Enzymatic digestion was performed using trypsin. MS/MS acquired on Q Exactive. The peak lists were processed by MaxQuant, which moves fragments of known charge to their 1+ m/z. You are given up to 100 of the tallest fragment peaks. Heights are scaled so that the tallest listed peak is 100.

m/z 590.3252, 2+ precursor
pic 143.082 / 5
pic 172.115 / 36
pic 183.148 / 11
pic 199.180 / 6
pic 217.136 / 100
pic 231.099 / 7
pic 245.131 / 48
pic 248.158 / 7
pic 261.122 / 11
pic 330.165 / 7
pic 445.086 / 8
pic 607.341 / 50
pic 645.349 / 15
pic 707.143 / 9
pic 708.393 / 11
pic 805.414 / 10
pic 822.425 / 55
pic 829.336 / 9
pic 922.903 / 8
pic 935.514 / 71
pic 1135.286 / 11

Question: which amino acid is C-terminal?
That is lysine (K).

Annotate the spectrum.
y2 248.158; y5 607.341; y6 708.393; y7 822.425; y8 935.514; b2 245.131; a2 217.136; PY internal 261.122

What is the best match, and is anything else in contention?
  MLINTPYVTK (confidence 0.99)